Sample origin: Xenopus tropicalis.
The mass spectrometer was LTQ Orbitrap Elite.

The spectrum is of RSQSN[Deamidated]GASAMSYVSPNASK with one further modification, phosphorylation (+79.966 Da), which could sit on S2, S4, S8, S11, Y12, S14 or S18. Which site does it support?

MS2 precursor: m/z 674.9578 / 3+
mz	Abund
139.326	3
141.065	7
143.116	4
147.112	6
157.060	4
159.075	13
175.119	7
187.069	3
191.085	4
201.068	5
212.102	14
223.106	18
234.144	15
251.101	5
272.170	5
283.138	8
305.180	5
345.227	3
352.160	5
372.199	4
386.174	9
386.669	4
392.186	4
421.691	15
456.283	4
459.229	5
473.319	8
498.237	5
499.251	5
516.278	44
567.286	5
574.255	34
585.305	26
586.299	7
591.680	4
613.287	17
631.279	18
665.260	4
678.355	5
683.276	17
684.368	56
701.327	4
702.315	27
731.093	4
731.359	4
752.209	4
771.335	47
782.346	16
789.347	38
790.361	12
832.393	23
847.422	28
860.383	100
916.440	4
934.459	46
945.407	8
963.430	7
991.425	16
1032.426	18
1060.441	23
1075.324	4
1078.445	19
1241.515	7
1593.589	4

The assignment to S14 agrees with y(6) at 683.276, y(7) at 782.346 and b(12) at 1241.515, while the assignment to Y12 does not. There is a fit between y(6) at 683.276, y(7) at 782.346 and b(11) at 1078.445 and S14, and none between y(6) at 683.276, y(7) at 782.346 and b(11) at 1078.445 and S11. Looking at y(2) at 234.144, y(3) at 305.180 and y(5) at 516.278, the match is with S14, not with S18. The site of modification is S14; the peptide is RSQSN[Deamidated]GASAMSYVS[Phospho]PNASK.

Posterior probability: 99%
Assignments:
141.065  int(AS-H2O)
147.112  y(1)
159.075  int(AS)
212.102  int(PN)
223.106  int(SY-CO)
234.144  y(2)
251.101  int(SY)
283.138  int(PNA)
305.180  y(3)
372.199  b(3)
386.174  b(8)-H2O^2+
386.669  b(8)-NH3^2+
421.691  b(9)-H2O^2+
459.229  b(4)
499.251  y(5)-NH3
516.278  y(5)
574.255  b(5)
585.305  y(6)-H3PO4
586.299  y(6)-H3PO4 13C
631.279  b(6)
665.260  y(6)-H2O
683.276  y(6)
684.368  y(7)-H3PO4
702.315  b(7)
771.335  b(8)-H2O
782.346  y(7)
789.347  b(8)
790.361  b(8) 13C
832.393  a(9)
847.422  y(8)-H3PO4
860.383  b(9)
934.459  y(9)-H3PO4
945.407  y(8)
963.430  a(10)
991.425  b(10)
1032.426  y(9)
1060.441  b(11)-H2O
1078.445  b(11)
1241.515  b(12)